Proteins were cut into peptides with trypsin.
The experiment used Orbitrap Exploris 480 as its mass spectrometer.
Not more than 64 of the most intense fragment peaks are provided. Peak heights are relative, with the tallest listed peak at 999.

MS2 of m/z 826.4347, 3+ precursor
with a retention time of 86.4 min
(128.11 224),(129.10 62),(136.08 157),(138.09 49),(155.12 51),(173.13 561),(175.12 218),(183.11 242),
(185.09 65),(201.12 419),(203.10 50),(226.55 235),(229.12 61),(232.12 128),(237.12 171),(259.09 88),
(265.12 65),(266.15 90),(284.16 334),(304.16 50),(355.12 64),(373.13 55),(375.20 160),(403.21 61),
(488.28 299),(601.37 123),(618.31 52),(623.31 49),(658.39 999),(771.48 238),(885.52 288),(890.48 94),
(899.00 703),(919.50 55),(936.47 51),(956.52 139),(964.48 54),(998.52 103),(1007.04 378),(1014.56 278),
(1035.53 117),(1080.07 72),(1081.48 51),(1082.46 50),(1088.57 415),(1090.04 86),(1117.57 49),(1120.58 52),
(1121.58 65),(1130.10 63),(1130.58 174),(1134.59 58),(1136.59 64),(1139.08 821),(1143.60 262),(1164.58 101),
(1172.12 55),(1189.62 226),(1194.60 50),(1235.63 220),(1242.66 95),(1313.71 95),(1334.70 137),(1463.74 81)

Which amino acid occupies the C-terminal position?
Arginine (R).

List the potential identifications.
* VTTYTDVRVEAVEENLGILAER: almost certain, 99%

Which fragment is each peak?
136.08	Imm-Y
173.13	a2
175.12	y1
183.11	b2-H2O
185.09	internal-TT-H2O
201.12	b2
203.10	internal-TT
229.12	internal-VE
237.12	internal-TY-CO
259.09	internal-EE
265.12	internal-TY
284.16	b3-H2O
304.16	y2
355.12	internal-EEN-H2O
373.13	internal-EEN
375.20	y3
488.28	y4
601.37	y5
618.31	b11++
658.39	y6
771.48	y7
885.52	y8
890.48	y16-NH3++
899.00	y16++
936.47	b8
956.52	y17++
998.52	y18-NH3++
1007.04	y18++
1014.56	y9
1080.07	y19-NH3++
1088.57	y19++
1130.10	y20-H2O++
1130.58	y20-NH3++
1136.59	a10
1139.08	y20++
1143.60	y10
1164.58	b10
1189.62	y21++
1235.63	b11
1242.66	y11
1313.71	y12
1334.70	b12
1463.74	b13

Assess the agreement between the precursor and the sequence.
Theoretical m/z 826.4343; mass error +0.5 ppm.